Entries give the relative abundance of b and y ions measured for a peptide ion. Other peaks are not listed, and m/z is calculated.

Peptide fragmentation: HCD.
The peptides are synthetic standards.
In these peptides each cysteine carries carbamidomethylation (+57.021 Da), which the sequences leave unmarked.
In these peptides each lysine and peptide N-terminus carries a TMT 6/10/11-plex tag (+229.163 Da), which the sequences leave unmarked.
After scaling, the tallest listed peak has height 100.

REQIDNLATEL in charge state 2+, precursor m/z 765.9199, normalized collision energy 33
132.10	3	y1
261.14	5	y2
362.19	10	y3
386.27	4	b1
433.23	2	y4
436.25	77	b5++
493.27	44	b6++
515.31	5	b2
549.81	65	b7++
585.33	100	b8++
635.85	60	b9++
643.37	3	b3
660.36	3	y6
700.37	86	b10++
756.46	6	b4
871.48	22	b5
985.53	10	b6
1098.61	10	b7
1169.65	21	b8
1270.70	5	b9
1399.74	2	b10

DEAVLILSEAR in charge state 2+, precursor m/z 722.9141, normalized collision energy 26
175.12	34	y1
246.16	100	y2
345.20	27	b1
375.20	2	y3
462.23	6	y4
474.24	31	b2
545.28	19	b3
575.31	11	y5
644.35	33	b4
688.40	12	y6
757.43	45	b5
801.48	19	y7
870.51	36	b6
900.55	10	y8
971.59	23	y9
983.60	19	b7
1100.63	16	y10
1199.67	21	b9
1270.71	9	b10

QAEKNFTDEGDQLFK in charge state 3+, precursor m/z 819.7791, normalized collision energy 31
376.28	75	y1
523.34	75	y2
696.88	100	b8++
761.40	50	b9++
764.49	50	y4
847.43	100	b11++
911.45	50	b12++
968.00	25	b13++
1050.55	25	y14++
1065.58	50	y7

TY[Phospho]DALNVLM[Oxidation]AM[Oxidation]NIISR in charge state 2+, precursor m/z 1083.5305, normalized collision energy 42
175.12	46	y1
262.15	17	y2
331.22	32	b1
375.24	11	y3
488.32	9	y4
574.25	12	b2
602.36	18	y5
689.27	100	b3
760.31	49	b4
820.43	3	y7
873.40	37	b5
987.44	60	b6
1086.51	34	b7
1199.59	13	b8

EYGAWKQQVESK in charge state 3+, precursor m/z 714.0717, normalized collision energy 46
359.21	100	b1
376.28	33	y1
463.31	51	y2
522.28	36	b2
579.30	64	b3
592.35	33	y3
597.34	14	b6++
650.33	81	b4
661.37	12	b7++
691.42	25	y4
725.40	11	b8++
774.93	3	b9++
819.48	10	y5
836.41	24	b5
947.54	11	y6

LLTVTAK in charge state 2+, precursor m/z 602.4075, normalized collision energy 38
343.25	100	b1
376.28	41	y1
447.31	34	y2
456.34	56	b2
548.36	61	y3
557.39	46	b3
647.43	30	y4
656.45	26	b4
748.48	47	y5
757.50	17	b5
828.54	8	b6
861.56	42	y6

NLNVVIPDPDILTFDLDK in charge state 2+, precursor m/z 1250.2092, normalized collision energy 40
344.21	38	b1
376.28	59	y1
457.30	25	b2
491.30	13	y2
571.34	96	b3
604.39	34	y3
670.41	97	b4
719.41	13	y4
769.48	100	b5
866.48	13	y5
882.56	35	b6
967.53	17	y6
1080.61	10	y7
1094.64	8	b8
1193.70	11	y8
1306.72	2	b10
1308.72	1	y9
1405.78	32	y10
1520.80	2	y11
1617.86	13	y12
1730.94	2	y13
1830.01	1	y14

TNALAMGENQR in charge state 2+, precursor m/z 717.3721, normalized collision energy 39
175.12	84	y1
303.18	18	y2
331.22	48	b1
417.22	54	y3
445.26	59	b2
516.30	92	b3
546.26	5	y4
603.28	20	y5
629.38	85	b4
700.42	100	b5
734.33	18	y6
805.36	33	y7
831.46	24	b6
888.48	20	b7
918.45	18	y8
989.48	20	y9
1017.52	12	b8
1103.53	22	y10
1131.57	7	b9

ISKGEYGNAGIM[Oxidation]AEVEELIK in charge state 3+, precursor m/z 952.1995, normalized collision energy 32
343.25	32	b1
376.28	80	y1
394.28	3	b3++
487.31	14	b5++
489.36	48	y2
568.84	11	b6++
597.35	9	b7++
602.44	37	y3
653.86	6	y9++
654.37	31	b8++
689.89	46	b9++
718.40	79	b10++
731.49	33	y4
774.43	8	y12++
774.94	100	b11++
848.46	45	b12++
860.53	61	y5
883.98	22	b13++
948.50	54	b14++
959.60	37	y6
973.61	4	b5
998.03	26	b15++
1062.56	13	b16++
1088.64	16	y7
1127.08	14	b17++
1136.67	3	b6
1159.68	24	y8
1183.62	11	b18++
1193.69	4	b7
1256.67	5	y19++
1306.71	5	y9
1307.74	12	b8
1378.77	4	b9
1548.88	5	b11

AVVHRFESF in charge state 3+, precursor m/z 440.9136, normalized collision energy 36
166.09	47	y1
253.12	8	y2
301.21	63	b1
318.71	6	b4++
396.76	30	b5++
400.28	100	b2
411.70	2	y6++
470.29	7	b6++
499.34	48	b3
534.81	30	b7++
578.33	5	b8++
636.40	11	b4
685.33	13	y5
822.39	17	y6
921.46	2	y7

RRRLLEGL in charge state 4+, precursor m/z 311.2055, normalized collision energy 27
132.10	6	y1
189.12	1	y2
233.50	3	b3+++
271.19	4	b4+++
271.69	1	b2++
308.89	6	b5+++
349.74	2	b3++
351.90	49	b6+++
370.91	100	b7+++
386.27	1	b1
406.28	1	b4++
527.35	4	b6++

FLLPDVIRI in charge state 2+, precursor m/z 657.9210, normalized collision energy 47
288.20	20	y2
377.24	98	b1
401.29	5	y3
490.32	100	b2
500.36	48	y4
603.41	83	b3
615.38	3	y5
700.46	1	b4
712.44	21	y6
815.49	76	b5
825.52	19	y7
914.55	7	b6
938.60	5	y8

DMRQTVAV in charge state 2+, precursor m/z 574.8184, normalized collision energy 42
118.09	16	y1
189.12	31	y2
345.20	62	b1
380.70	12	b4++
431.23	39	b5++
476.24	24	b2
480.76	25	b6++
516.28	22	b7++
632.34	19	b3
673.40	3	y6
760.40	7	b4
804.44	100	y7
861.45	8	b5